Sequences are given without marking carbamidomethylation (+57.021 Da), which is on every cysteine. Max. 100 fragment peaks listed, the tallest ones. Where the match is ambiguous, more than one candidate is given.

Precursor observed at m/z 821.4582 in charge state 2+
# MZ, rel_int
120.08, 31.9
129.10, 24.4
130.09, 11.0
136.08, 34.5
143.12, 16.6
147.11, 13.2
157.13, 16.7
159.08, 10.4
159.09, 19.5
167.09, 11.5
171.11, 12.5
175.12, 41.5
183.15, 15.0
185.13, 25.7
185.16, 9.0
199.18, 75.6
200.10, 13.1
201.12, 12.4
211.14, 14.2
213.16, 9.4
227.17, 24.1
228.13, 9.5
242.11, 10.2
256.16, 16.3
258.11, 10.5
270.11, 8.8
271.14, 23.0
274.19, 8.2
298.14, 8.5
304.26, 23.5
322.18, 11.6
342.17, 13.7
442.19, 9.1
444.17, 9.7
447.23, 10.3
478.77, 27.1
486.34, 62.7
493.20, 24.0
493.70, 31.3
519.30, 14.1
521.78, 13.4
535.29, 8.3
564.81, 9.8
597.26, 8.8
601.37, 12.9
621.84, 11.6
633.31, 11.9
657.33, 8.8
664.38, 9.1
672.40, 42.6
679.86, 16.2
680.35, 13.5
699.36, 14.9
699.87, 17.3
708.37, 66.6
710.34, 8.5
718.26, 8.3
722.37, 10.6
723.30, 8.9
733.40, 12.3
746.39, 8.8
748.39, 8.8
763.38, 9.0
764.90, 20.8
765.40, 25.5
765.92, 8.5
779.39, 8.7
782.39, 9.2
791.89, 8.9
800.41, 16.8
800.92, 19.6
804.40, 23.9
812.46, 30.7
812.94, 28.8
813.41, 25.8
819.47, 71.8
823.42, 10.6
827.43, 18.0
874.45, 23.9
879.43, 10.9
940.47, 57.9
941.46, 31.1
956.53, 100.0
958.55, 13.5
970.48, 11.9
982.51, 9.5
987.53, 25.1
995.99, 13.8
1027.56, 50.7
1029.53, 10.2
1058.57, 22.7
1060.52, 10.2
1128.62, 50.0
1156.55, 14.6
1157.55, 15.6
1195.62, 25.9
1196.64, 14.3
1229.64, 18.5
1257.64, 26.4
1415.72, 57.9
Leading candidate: LIGTETAHFADLVVR
Certainty: 0.99
Modified residues: none
Calculated mass: 1640.8886 Da
Precursor error: +8.1 ppm
Bond coverage: 13 of 14
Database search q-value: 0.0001
From protein: T-complex protein 1 subunit alpha (TGGT1_229990, A0A125YJ01)
Location: 158-172
Organism: Toxoplasma gondii
Residues whose order the peaks leave open: L12-V13
What each peak is:
175.12,y1
274.19,y2
486.34,y4
601.37,y5
672.40,y6
819.47,y7
956.53,y8
478.77,y8++
1027.56,y9
1128.62,y10
564.81,y10++
1257.64,y11
679.86,y12++
1415.72,y13
708.37,y13++
764.90,y14++
227.17,b2
823.42,b8
970.48,b9
1156.55,b11
699.36,y13-H2O++
699.87,y13-NH3++
199.18,a2
812.46,precursor-H2O++
812.94,precursor-NH3++
143.12,internal-IG-CO
159.08,internal-GT
171.11,internal-IG
185.16,internal-LV-CO
213.16,internal-LV
120.08,immonium F
765.40,y14++ M+1
1157.55,b11 M+1

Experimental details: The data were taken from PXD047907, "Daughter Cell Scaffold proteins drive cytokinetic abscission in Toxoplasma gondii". Species: Toxoplasma gondii GT1. Digest: trypsin. The spectra were recorded on Q Exactive.